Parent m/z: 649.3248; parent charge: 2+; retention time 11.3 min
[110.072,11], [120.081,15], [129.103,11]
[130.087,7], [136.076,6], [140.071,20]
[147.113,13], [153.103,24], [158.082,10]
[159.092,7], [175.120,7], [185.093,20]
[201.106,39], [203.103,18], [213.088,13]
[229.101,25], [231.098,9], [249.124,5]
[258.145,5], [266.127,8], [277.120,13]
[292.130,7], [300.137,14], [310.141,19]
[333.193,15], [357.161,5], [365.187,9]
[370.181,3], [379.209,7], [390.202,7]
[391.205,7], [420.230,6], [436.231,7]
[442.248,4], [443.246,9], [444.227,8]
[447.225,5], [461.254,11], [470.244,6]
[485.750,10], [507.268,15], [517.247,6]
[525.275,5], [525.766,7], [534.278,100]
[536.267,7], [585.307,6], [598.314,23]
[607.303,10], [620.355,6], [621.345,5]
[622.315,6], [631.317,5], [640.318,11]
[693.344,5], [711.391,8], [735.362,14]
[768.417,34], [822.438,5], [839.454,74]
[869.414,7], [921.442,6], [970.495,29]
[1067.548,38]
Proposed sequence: ETPMAGLHQWK, very strong
Mods: none
Molecular formula: C58H88N16O16S
Explained intensity: 69%
Protein: Leucine-rich repeat-containing protein 28 (LRRC28, Q86X40)
Species: Homo sapiens
Order not fixed by the main ion series: E1-T2
Ion assignments: 110.07 is imm(H) | 129.10 is y1-H2O | 130.09 is y1-NH3 | 147.11 is y1 | 159.09 is imm(W) | 201.11 is int(PM-CO) | 203.10 is a2 | 213.09 is b2-H2O | 229.10 is int(PM) | 231.10 is b2 | 266.13 is int(HQ) | 300.14 is int(PMA) | 310.14 is b3-H2O | 333.19 is y2 | 357.16 is int(PMAG) | 379.21 is int(LHQ) | 420.23 is y7++ | 436.23 is int(GLHQ) | 444.23 is y3-NH3 | 461.25 is y3 | 470.24 is int(PMAGL) | 485.75 is y8++ | 525.77 is y9-NH3++ | 534.28 is y9++ | 598.31 is y4 | 607.30 is int(PMAGLH) | 640.32 is p-H2O++ | 711.39 is y5 | 768.42 is y6 | 839.45 is y7 | 970.50 is y8 | 1067.55 is y9

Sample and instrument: The sample under study is from Homo sapiens. The sample was digested using trypsin. The experiment used HCD for fragmentation.